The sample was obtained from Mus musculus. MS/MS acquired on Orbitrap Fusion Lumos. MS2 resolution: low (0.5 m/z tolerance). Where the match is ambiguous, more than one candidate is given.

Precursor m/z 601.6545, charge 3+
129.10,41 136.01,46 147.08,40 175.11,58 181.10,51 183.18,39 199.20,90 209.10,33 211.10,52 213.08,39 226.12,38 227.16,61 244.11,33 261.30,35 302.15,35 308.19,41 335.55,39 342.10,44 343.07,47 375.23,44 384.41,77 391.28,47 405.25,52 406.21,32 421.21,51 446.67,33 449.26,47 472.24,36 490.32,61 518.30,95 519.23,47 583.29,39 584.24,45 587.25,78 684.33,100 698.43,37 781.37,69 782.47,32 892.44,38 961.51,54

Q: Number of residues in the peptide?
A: 16 residues in total.

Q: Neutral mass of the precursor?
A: Neutral mass: 1801.942 Da; formula: (m/z − 1.00728) × 3.

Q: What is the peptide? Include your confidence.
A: {"ILPPPLIPT[Phospho]PPPDEAR": "99%"}

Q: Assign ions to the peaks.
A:
175.11  y1
375.23  y3
490.32  y4
587.25  y5
684.33  y6
781.37  y7
227.16  b2
518.30  b5
199.20  a2
421.21  b4 or b8 2+
782.47  y7 iso1

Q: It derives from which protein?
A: Sorting nexin-15 (Snx15, Q91WE1), residues 140 to 155.

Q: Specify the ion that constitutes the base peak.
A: The ion at m/z 684.33 is y6, corresponding to the last 6 residues (PPDEAR), charge 1+.